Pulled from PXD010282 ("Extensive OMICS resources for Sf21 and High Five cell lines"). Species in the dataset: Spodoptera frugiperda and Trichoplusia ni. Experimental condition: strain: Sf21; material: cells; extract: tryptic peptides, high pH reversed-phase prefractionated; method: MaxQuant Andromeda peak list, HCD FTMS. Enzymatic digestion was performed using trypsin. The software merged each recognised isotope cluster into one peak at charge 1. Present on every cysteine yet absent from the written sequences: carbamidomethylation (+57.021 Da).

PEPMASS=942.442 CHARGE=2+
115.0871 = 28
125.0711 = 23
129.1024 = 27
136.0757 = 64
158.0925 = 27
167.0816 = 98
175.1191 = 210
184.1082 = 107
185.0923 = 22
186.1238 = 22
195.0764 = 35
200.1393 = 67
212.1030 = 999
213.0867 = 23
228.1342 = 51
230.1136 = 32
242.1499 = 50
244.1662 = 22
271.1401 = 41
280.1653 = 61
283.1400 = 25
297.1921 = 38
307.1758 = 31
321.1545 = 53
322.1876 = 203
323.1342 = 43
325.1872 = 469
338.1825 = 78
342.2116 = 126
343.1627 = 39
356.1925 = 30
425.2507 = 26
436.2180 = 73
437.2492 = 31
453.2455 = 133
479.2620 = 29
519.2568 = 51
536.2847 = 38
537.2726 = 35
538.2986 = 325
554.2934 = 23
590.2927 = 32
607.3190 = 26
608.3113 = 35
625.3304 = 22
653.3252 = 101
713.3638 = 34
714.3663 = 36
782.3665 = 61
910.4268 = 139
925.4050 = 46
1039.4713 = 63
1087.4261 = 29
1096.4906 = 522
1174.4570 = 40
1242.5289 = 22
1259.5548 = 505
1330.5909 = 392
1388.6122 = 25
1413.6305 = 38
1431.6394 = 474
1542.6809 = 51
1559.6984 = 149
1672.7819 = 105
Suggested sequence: PNLQTAYGEQEDTVYR 98%
Modifications: none | Formula: C81H122N22O30 | Backbone bonds with an ion: 14 of 15 | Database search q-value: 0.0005 | Residues the ladder does not order: P1-N2
Ions assigned: 175.1191 -> y1 | 338.1825 -> y2 | 437.2492 -> y3 | 538.2986 -> y4 | 653.3252 -> y5 | 782.3665 -> y6 | 910.4268 -> y7 | 1039.4713 -> y8 | 1096.4906 -> y9 | 1259.5548 -> y10 | 1330.5909 -> y11 | 1431.6394 -> y12 | 1559.6984 -> y13 | 1672.7819 -> y14 | 212.1030 -> b2 | 325.1872 -> b3 | 453.2455 -> b4 | 554.2934 -> b5 | 625.3304 -> b6 | 158.0925 -> y1-NH3 | 321.1545 -> y2-NH3 | 1242.5289 -> y10-NH3 | 1413.6305 -> y12-H2O | 1542.6809 -> y13-NH3 | 195.0764 -> b2-NH3 | 307.1758 -> b3-H2O | 436.2180 -> b4-NH3 | 536.2847 -> b5-H2O | 537.2726 -> b5-NH3 | 607.3190 -> b6-H2O | 184.1082 -> a2 | 297.1921 -> a3 | 425.2507 -> a4 | 200.1393 -> int NL-CO | 228.1342 -> int NL | 230.1136 -> int QT | 242.1499 -> int LQ | 356.1925 -> int NLQ | 136.0757 -> immonium Y